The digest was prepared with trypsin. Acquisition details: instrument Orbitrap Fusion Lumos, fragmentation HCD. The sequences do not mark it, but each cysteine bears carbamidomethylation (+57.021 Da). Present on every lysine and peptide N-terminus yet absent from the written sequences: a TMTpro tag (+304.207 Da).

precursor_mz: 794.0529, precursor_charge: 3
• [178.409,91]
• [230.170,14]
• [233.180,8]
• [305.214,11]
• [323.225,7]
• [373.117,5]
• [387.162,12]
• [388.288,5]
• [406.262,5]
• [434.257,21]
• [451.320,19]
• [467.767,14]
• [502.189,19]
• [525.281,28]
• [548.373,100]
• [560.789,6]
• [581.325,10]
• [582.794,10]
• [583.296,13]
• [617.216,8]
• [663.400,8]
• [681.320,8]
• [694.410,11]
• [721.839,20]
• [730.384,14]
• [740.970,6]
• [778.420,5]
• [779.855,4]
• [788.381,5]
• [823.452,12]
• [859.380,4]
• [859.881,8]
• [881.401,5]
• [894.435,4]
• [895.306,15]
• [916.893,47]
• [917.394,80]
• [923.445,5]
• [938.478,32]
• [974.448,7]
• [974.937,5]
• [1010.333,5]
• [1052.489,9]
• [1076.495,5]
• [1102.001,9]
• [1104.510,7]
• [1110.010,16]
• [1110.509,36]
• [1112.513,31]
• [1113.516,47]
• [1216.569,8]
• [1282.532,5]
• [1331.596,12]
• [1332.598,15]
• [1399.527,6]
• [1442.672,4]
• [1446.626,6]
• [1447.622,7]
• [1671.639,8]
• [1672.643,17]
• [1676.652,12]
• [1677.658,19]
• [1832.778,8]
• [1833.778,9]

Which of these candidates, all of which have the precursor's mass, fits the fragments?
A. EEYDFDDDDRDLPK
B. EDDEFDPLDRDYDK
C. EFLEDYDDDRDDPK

Choose C, EFLEDYDDDRDDPK.

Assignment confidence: very high
Fragment matches: 305.214 = tag ion, 387.162 = int. DDR, 406.262 = a1+, 434.257 = b1+, 451.320 = y1+, 467.767 = y5++, 502.189 = int. DDDR, 525.281 = y6++, 548.373 = y2+, 581.325 = b2+, 582.794 = y7++, 583.296 = y7++ iso1, 663.400 = y3+, 694.410 = b3+, 721.839 = y9++, 778.420 = y4+, 788.381 = prec-NH3+++, 823.452 = b4+, 859.380 = b11++, 859.881 = b11++ iso1, 916.893 = b12++, 917.394 = b12++ iso1, 938.478 = b5+, 1216.569 = b7+, 1331.596 = b8+, 1332.598 = b8+ iso1, 1442.672 = y9+, 1446.626 = b9+, 1447.622 = b9+ iso1, 1832.778 = b12+, 1833.778 = b12+ iso1